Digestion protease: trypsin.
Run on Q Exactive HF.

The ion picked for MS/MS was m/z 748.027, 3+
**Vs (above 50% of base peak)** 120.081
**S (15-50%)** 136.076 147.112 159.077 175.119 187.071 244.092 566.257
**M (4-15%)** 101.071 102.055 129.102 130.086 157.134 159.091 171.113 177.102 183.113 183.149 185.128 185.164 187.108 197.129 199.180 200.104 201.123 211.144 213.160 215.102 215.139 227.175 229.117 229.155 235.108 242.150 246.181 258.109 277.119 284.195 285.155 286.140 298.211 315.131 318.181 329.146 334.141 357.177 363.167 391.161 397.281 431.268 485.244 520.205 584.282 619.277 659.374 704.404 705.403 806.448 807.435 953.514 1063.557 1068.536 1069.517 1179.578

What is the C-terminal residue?
Lysine, K.

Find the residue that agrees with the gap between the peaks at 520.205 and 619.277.
The separation is 99.072, consistent with valine (V) at residue mass 99.068.

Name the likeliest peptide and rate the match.
1) DAGFEVVDAAAQDFFENAVVK [0.99]

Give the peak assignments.
- Q immonium, 101.071
- E immonium, 102.055
- F immonium, 120.081
- y_1-H2O, 129.102
- y_1-NH3, 130.086
- y_1, 147.112
- a_2, 159.077
- internal AV, 171.113
- b_2, 187.071
- internal VD-CO, 187.108
- internal AQ, 200.104
- internal EV-CO, 201.123
- internal VD, 215.102
- internal EV, 229.117
- y_2-NH3, 229.155
- b_3, 244.092
- y_2, 246.181
- internal DAA, 258.109
- internal FE, 277.119
- internal NAV, 285.155
- internal VDA, 286.140
- internal AQD, 315.131
- internal DAAA, 329.146
- internal GFE, 334.141
- internal VDAA, 357.177
- a_4, 363.167
- b_4, 391.161
- b_5, 520.205
- b_6, 619.277
- y_6, 659.374
- y_7, 806.448
- y_8, 953.514
- y_9, 1068.536
- y_10-NH3, 1179.578

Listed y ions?
y1, y2, y6, y7, y8 and y9.